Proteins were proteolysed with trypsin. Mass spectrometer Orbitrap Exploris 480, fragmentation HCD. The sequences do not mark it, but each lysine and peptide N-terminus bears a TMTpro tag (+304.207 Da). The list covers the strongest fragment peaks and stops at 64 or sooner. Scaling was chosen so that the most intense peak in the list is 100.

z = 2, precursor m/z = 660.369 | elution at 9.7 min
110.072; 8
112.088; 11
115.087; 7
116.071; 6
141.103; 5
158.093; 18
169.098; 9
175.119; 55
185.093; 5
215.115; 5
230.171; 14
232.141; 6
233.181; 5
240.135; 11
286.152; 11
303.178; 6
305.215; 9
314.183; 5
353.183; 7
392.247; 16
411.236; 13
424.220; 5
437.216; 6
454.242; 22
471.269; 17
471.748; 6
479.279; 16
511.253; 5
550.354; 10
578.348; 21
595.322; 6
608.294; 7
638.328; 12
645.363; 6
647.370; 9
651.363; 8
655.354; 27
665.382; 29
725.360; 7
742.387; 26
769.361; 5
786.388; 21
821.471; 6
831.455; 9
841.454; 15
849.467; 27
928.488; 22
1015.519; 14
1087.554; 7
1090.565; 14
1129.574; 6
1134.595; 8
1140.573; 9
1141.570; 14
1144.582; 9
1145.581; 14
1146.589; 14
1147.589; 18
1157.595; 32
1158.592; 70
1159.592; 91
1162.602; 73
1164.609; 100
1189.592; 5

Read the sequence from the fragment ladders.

The neutral mass calculated from the precursor m/z 660.369 and charge 2+ is 1318.723 Da.

y series, C-terminal end first, starting from the mass of water plus a proton (19.018):
y1 175.119: +156.101 = R
y2 232.141: +57.022 = G
y3 303.178: +71.037 = A
y5 471.269: +168.091 = a gap that fits A + P (order open)
y7 655.354: +184.085 = a gap that fits P + S (order open)
y8 742.387: +87.033 = S
y9 841.454: +99.067 = V
y10 928.488: +87.034 = S
Gap from the last y ion to MH+: 391.24 = S with the terminal +304.21

b ladder from the N-terminus, baseline proton = 1.007:
b1 392.247: +391.240 = S with the terminal +304.21
b2 479.279: +87.032 = S
b3 578.348: +99.069 = V
b4 665.382: +87.034 = S
b6 849.467: +184.085 = a gap that fits P + S (order open)

That gives SSVS<gap 184.085><gap 168.091>AGR; these steps do not settle the rest.

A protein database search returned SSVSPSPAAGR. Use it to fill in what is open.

PS weighs 184.085, for the gap of 184.085.
PA weighs 168.090, for the gap of 168.091.
The whole peptide comes to 1318.717 Da, against 1318.723 measured.

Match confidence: 99%
Peaks accounted for: y1 (175.119), y2 (232.141), y3 (303.178), y5 (471.269), y7 (655.354), y8 (742.387), y9 (841.454), y10 (928.488), b1 (392.247), b2 (479.279), b3 (578.348), b4 (665.382), b6 (849.467), y1-NH3 (158.093), y2-NH3 (215.115), y3-NH3 (286.152), y5-NH3 (454.242), y7-NH3 (638.328), y8-NH3 (725.360), b4-H2O (647.370), b6-H2O (831.455), a3 (550.354), a6 (821.471), p-H2O²⁺ (651.363), int PAA (240.135), int PSPA (353.183), int PSPAA (424.220), immonium R-NH3 (112.088), cleaved tag (305.215)